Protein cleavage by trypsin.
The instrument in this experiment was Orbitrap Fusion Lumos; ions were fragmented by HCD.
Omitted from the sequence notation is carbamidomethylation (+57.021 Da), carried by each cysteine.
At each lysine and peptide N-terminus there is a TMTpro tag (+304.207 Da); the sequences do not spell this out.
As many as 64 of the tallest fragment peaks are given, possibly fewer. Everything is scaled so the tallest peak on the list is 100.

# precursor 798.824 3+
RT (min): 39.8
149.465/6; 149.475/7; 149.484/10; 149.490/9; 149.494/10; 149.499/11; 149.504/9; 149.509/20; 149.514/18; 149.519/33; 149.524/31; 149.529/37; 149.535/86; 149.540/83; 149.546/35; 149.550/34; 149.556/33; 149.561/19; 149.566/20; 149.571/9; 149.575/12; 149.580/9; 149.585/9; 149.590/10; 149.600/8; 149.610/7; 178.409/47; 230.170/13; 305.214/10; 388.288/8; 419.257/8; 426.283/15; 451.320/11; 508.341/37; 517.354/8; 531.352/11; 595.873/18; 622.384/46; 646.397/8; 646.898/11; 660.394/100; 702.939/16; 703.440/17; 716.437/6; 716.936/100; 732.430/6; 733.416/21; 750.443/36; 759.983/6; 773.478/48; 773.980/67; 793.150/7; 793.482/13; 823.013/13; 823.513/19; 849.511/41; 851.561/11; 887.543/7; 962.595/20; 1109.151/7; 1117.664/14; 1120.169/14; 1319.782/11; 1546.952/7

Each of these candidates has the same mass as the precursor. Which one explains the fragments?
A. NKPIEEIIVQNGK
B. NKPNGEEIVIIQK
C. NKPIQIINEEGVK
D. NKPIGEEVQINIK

Answer: A, NKPIEEIIVQNGK. b and y ions that find a matching peak: 16 for A, 4 for B, 5 for C and 5 for D.

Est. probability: 99%
Peak assignments: 451.32 (y1), 508.34 (y2), 622.38 (y3), 750.44 (y4), 849.51 (y5), 962.60 (y6), 419.26 (b1), 851.56 (b2), 426.28 (b2^2), 531.35 (b4^2), 595.87 (b5^2), 1319.78 (b6), 660.39 (b6^2), 716.94 (b7^2), 773.48 (b8^2), 823.01 (b9^2), 732.43 (y4-18), 733.42 (y4-17), 793.15 (p-17^3), 305.21 (cleaved tag), 773.98 (b8^2 M+1), 793.48 (p-17^3 M+1), 823.51 (b9^2 M+1)